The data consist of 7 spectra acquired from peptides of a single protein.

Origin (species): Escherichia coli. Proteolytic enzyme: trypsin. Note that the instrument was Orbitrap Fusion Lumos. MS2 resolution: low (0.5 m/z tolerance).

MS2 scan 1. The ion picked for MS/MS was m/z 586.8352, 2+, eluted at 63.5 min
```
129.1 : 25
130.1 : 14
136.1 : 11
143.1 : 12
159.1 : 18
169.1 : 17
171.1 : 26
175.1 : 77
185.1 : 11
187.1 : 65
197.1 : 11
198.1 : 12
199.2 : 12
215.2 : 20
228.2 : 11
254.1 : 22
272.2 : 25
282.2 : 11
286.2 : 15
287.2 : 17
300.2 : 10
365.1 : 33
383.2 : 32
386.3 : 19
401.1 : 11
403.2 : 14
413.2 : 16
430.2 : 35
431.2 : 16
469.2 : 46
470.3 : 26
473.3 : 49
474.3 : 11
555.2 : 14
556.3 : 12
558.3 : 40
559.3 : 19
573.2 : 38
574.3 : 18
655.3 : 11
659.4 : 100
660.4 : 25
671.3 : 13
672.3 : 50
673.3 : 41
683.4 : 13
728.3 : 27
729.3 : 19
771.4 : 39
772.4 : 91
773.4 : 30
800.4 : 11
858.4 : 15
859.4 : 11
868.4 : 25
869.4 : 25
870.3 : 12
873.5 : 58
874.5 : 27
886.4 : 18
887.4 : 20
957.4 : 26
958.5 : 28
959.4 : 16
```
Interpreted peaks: [(159.1, "a2"), (169.1, "b2-H2O"), (175.1, "y1"), (187.1, "b2"), (272.2, "a3"), (282.2, "b3-H2O"), (286.2, "y2-NH3"), (300.2, "b3"), (383.2, "b4-H2O"), (401.1, "b4"), (473.3, "y4"), (474.3, "y4 isotope"), (659.4, "y6"), (660.4, "y6 isotope"), (771.4, "b8"), (772.4, "y7"), (773.4, "y7 isotope"), (873.5, "y8"), (874.5, "y8 isotope")]
Call: EGITIADAVKR [99%]

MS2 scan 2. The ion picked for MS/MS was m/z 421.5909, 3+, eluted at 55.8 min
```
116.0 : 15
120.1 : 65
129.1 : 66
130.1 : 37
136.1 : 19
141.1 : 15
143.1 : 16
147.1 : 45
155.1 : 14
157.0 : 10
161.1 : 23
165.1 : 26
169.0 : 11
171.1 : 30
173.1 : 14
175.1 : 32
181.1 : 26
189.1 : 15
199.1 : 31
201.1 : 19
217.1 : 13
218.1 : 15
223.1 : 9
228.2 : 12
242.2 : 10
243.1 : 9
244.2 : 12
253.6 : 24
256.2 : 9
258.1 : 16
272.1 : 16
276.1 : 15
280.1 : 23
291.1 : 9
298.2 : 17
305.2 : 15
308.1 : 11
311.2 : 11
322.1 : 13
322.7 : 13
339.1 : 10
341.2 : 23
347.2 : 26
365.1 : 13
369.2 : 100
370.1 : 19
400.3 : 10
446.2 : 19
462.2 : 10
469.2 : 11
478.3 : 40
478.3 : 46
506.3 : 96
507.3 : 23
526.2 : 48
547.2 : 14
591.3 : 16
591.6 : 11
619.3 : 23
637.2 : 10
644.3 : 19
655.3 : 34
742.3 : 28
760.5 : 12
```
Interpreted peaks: [(129.1, "a1 or y1-H2O"), (147.1, "y1"), (228.2, "a2"), (253.6, "b4(2+)"), (256.2, "b2"), (258.1, "y2-H2O"), (276.1, "y2"), (322.7, "y6(2+)"), (341.2, "a3"), (347.2, "y3"), (369.2, "b3"), (370.1, "b3 isotope"), (446.2, "y4"), (506.3, "b4"), (507.3, "b4 isotope"), (547.2, "y5"), (619.3, "b5"), (644.3, "y6")]
Call: RVLHLPTVAEK [99%]

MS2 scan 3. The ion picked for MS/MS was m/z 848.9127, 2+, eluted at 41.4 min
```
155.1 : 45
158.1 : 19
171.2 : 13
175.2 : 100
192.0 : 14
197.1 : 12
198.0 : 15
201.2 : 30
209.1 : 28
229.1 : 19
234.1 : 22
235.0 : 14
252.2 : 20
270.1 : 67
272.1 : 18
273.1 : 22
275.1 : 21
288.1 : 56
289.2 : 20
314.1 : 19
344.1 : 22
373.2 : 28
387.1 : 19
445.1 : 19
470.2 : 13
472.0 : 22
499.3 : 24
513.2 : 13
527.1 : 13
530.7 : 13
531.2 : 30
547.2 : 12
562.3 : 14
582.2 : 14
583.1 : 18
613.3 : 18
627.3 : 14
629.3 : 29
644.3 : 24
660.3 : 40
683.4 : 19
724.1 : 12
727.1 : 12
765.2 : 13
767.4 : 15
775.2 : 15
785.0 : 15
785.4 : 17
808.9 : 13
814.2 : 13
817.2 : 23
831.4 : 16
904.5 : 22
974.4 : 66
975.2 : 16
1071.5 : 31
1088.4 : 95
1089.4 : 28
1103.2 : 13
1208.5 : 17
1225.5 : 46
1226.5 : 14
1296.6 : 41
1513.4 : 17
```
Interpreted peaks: [(155.1, "b2-H2O"), (158.1, "y1-NH3"), (175.2, "y1"), (270.1, "b3-H2O"), (272.1, "y2-NH3"), (288.1, "b3"), (373.2, "a4"), (499.3, "y4-NH3"), (613.3, "y10(2+)"), (627.3, "y5-NH3"), (644.3, "y5"), (974.4, "y8"), (975.2, "y8 isotope"), (1071.5, "y9-NH3"), (1088.4, "y9"), (1089.4, "y9 isotope"), (1208.5, "y10-NH3"), (1225.5, "y10"), (1226.5, "y10 isotope"), (1296.6, "y11")]
Call: ATDIAHNC(+57.02)GLQQVNR [99%]

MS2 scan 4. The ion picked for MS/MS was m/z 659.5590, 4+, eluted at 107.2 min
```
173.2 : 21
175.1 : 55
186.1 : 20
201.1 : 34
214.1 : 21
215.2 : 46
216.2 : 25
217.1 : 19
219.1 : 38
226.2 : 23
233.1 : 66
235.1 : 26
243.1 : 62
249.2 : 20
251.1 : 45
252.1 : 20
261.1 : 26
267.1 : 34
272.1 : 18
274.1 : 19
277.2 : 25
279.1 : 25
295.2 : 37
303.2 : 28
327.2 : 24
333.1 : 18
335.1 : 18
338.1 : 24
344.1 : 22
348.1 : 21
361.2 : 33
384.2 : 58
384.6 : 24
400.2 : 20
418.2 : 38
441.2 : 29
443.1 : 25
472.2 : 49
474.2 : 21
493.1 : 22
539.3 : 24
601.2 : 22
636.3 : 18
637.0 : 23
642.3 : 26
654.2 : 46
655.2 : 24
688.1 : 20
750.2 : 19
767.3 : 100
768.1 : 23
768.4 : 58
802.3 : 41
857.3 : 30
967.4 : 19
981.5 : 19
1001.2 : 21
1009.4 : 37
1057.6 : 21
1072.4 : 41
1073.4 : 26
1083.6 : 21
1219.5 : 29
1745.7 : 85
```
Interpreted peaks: [(175.1, "y1"), (327.2, "b3"), (335.1, "y2"), (384.2, "b7(2+)"), (441.2, "b4"), (472.2, "y3"), (601.2, "y4"), (688.1, "y5"), (750.2, "b7-NH3"), (767.3, "b7"), (768.1, "b20(3+)"), (802.3, "y6"), (981.5, "a9"), (1001.2, "y8"), (1009.4, "b9"), (1072.4, "y9"), (1073.4, "y9 isotope"), (1219.5, "y10")]
Call: LGRNPNDIELYMFAQANSEHC(+57.02)R [99%]

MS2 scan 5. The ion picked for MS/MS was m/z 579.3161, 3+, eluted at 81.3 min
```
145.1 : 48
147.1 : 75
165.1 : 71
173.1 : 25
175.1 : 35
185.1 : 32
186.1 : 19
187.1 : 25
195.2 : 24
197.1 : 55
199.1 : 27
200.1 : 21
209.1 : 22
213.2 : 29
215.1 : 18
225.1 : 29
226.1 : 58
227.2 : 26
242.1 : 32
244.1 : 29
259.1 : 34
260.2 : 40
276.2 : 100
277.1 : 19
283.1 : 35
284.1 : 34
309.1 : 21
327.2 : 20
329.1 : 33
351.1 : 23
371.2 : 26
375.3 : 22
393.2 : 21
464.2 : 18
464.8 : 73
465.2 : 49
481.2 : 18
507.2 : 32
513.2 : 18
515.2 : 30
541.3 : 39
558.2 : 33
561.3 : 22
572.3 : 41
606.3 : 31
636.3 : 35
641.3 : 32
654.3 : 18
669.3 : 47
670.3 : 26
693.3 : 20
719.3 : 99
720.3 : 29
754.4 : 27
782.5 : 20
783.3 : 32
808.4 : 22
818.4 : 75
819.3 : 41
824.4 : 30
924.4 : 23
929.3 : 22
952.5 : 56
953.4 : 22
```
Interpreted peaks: [(147.1, "y1"), (197.1, "a2"), (225.1, "b2"), (242.1, "y2-H2O"), (260.2, "y2"), (371.2, "y3-NH3"), (464.8, "y8(2+)"), (558.2, "y5 or y10(2+)"), (606.3, "y11(2+)"), (693.3, "b7"), (808.4, "b8")]
Call: (-17.03)-QLGDKPADVRDVAQLK [99%]

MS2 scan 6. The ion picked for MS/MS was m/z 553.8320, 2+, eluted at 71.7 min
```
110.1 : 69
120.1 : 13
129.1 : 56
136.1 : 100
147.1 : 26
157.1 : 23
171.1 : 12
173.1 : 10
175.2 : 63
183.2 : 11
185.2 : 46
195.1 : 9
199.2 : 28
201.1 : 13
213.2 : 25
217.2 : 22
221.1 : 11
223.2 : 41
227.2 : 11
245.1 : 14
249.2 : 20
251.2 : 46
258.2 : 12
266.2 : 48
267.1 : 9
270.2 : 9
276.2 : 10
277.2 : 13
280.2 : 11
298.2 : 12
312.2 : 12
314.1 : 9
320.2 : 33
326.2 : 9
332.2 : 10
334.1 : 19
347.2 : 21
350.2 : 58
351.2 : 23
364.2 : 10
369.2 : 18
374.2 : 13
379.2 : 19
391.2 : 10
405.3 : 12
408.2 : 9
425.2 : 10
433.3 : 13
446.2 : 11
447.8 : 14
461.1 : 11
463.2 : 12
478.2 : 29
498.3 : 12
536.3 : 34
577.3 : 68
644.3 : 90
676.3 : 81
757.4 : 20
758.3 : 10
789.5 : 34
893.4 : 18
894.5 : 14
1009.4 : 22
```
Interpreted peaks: [(110.1, "immonium H"), (129.1, "y1-H2O"), (147.1, "y1"), (185.2, "a2"), (195.1, "b2-H2O"), (213.2, "b2"), (258.2, "y2-H2O"), (276.2, "y2"), (332.2, "b3-H2O"), (347.2, "y3"), (350.2, "b3"), (379.2, "y7(2+)"), (446.2, "y4"), (447.8, "y8(2+)"), (463.2, "b4"), (644.3, "y6"), (757.4, "y7"), (758.3, "y7 isotope"), (894.5, "y8")]
Call: VLHLPTVAEK [99%]

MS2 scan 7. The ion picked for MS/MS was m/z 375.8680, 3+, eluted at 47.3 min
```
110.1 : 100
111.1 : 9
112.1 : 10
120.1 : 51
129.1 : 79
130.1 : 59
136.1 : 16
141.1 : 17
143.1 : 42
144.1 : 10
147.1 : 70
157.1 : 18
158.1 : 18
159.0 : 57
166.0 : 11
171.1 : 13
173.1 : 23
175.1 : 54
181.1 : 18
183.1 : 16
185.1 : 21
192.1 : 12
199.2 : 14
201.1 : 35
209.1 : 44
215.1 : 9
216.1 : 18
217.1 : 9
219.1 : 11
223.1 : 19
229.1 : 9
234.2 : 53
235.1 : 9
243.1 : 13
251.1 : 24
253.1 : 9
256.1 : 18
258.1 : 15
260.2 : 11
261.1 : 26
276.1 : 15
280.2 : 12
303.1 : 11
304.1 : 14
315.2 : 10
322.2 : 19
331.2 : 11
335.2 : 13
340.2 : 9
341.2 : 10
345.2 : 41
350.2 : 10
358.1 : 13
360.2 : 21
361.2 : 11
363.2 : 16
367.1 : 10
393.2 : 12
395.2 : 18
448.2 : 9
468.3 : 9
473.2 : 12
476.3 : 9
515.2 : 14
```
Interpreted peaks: [(110.1, "immonium H"), (129.1, "y1-H2O"), (147.1, "y1"), (159.0, "a2"), (234.2, "y2"), (258.1, "b3"), (363.2, "y3"), (395.2, "b4"), (476.3, "y4")]
Call: DAAHLAALESK [98%]

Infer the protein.
Phosphoribosylformylglycinamidine synthase (purL, Q8XA46).

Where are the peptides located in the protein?
ATDIAHNCGLQQVNR (91-105), LGRNPNDIELYMFAQANSEHCR (197-218), EGITIADAVKR (629-639), RVLHLPTVAEK (639-649), VLHLPTVAEK (640-649), QLGDKPADVRDVAQLK (849-864), DAAHLAALESK (1205-1215).

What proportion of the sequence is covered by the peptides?
85 of 1295 residues covered (7%).